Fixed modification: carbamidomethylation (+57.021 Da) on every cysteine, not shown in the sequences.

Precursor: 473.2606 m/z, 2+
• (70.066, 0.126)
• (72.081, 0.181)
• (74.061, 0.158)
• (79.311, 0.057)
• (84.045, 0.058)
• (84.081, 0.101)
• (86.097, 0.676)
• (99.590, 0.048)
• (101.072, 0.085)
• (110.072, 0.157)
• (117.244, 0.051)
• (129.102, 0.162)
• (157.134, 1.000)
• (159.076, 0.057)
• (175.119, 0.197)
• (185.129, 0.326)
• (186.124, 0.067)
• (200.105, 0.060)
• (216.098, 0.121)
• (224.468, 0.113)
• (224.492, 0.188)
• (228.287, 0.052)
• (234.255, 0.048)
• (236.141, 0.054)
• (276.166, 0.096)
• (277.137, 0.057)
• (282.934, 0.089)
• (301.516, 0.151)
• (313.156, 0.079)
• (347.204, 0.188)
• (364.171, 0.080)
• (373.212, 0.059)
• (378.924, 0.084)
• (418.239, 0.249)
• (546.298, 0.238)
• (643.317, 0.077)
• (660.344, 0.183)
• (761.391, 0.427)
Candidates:
1) AITNQAATR [confident]
Modified residues: none | Elemental formula: C38H68N14O14 | Intensity explained: 67% | Bonds covered: 7 of 8 | Protein's organism: Streptomyces peucetius | Observed mass: 944.507 Da
Peak assignments:
175.12 y1+
276.17 y2+
347.20 y3+
418.24 y4+
546.30 y5+
660.34 y6+
761.39 y7+
185.13 b2+
643.32 y6-NH3+
157.13 a2+
200.11 internal-QA
216.10 internal-TN
74.06 T immonium
84.05 Q-NH3 immonium
86.10 L/I immonium
101.07 Q immonium

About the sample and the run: The biological source of the sample is Streptomyces peucetius subsp. caesius. Proteins were subjected to digestion with trypsin. Instrument = Q Exactive HF; fragmentation = HCD.